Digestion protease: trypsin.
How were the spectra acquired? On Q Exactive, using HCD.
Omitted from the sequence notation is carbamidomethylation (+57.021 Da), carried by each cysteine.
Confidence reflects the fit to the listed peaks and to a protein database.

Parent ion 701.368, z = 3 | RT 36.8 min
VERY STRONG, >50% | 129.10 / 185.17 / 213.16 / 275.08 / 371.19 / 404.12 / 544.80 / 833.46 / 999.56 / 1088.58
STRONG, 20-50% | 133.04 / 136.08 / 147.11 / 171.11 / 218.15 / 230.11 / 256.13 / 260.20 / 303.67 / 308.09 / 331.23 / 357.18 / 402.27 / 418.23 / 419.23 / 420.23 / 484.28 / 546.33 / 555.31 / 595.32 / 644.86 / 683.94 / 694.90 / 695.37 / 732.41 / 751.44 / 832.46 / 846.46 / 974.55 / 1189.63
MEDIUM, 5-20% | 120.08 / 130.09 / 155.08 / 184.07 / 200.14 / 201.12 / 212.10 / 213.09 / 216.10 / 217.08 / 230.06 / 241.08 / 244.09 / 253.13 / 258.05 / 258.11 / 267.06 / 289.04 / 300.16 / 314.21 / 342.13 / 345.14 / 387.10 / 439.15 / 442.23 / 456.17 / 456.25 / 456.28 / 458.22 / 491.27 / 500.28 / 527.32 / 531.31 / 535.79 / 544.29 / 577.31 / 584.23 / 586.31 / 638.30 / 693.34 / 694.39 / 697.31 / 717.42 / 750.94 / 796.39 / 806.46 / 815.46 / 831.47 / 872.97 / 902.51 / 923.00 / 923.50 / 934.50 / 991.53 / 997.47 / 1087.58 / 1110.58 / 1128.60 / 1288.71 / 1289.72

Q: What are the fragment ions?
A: 147.11: y1 +K | 260.20: y2 +L | 717.42: y6 | 846.46: y7 +E | 974.55: y8 +K | 1288.71: y11 +SNL | 644.86: y11++ | 694.39: y12++ +V | 750.94: y13++ +L | 923.00: y16++ +TDQ | 258.11: b2 +QE | 693.34: b12++ | 129.10: y1-H2O | 130.09: y1-NH3 | 241.08: b2-NH3 | 342.13: b3-NH3 | 456.17: b4-H2O | 584.23: b5-H2O | 697.31: b6-H2O | 796.39: b7-H2O | 230.11: a2 | 695.37: parent-H2O+++ | 694.90: y12++ isotope | 751.44: y13++ isotope | 923.50: y16++ isotope | 1289.72: y11 isotope

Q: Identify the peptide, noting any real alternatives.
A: QETDQLVSNLKEENTLLK
Conf.: very strong, 99%

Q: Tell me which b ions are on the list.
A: b2 and b12.